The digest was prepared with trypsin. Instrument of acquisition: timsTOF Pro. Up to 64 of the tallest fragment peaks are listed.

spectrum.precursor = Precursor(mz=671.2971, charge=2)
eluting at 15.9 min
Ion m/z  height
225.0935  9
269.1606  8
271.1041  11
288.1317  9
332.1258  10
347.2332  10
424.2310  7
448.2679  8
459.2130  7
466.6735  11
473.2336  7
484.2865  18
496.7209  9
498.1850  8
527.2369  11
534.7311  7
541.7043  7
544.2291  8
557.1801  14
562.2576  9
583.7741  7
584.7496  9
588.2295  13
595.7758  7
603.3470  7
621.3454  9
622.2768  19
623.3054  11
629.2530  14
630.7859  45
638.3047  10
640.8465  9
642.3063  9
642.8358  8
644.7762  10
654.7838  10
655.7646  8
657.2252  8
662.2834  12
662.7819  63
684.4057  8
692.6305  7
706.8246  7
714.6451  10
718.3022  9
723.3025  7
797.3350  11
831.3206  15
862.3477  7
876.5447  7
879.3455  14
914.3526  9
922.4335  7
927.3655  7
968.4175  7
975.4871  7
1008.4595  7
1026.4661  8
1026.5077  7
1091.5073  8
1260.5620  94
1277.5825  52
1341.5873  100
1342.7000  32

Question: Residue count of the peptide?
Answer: It contains 10 residues.

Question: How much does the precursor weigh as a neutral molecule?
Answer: Using (m/z − 1.00728) × 2, the mass is 1340.580 Da.

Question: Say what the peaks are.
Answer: 347.2332 is y3, 484.2865 is y4, 621.3454 is y5, 1026.4661 is y8, 498.1850 is b7++, 541.7043 is b8++, 1008.4595 is y8-H2O, 1091.5073 is y9-CH4SO, 288.1317 is a2, 662.2834 is precursor-H2O++, 662.7819 is precursor-NH3++, 1341.5873 is precursor

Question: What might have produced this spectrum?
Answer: WEEEM(+15.99)HHSLK (99%)

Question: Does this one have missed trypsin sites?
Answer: The peptide contains none.

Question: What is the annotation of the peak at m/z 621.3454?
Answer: Peak m/z 621.3454 -> y5: the last 5 residues (HHSLK), charge 1+.